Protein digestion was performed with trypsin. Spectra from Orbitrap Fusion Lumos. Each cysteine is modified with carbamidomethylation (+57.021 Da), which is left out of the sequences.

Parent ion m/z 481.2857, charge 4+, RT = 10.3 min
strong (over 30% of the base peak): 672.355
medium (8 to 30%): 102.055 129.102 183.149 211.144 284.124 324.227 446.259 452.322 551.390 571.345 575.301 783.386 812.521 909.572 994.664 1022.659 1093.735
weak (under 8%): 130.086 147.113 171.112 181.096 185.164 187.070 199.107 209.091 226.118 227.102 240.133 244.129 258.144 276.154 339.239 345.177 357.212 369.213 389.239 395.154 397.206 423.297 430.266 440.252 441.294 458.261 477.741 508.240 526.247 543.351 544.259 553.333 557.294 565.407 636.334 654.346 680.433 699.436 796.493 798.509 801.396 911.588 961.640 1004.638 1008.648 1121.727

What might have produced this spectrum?
KDTIIKPLLVEPEGLEK (prob. 0.99)

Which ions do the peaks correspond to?
672.355 = y6 | 452.322 = internal IIKP | 446.259 = y4 | 571.345 = b5 | 102.055 = E immonium | 1022.659 = b9 | 909.572 = b8 | 994.664 = a9 | 1093.735 = a10 | 783.386 = y7-H2O | 129.102 = y1-H2O | 575.301 = y5 | 211.144 = internal PL | 183.149 = internal PL-CO | 324.227 = internal PLL | 284.124 = internal PEG | 543.351 = a5 | 699.436 = b6 | 276.154 = y2 | 244.129 = b2 | 557.294 = y5-H2O | 258.144 = y2-H2O | 553.333 = b5-H2O | 526.247 = internal PEGLE | 227.102 = b2-NH3 | 458.261 = b4 | 1121.727 = b10 | 397.206 = internal PEGL | 147.113 = y1 | 389.239 = y3 | 130.086 = y1-NH3 | 345.177 = b3 | 339.239 = internal IKP | 430.266 = a4 | 226.118 = b2-H2O | 801.396 = y7 | 654.346 = y6-H2O | 440.252 = b4-H2O | 1004.638 = b9-H2O | 187.070 = internal EG | 171.112 = internal GL | 796.493 = b7 | 423.297 = internal PLLV

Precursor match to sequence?
Calc. m/z 481.2857, error +0.1 ppm.

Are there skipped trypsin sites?
1: after K1.

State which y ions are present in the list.
y1, y2, y3, y4, y5, y6 and y7.

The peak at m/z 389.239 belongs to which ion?
For m/z 389.239, the assignment is y3: the last 3 residues (LEK), charge 1+.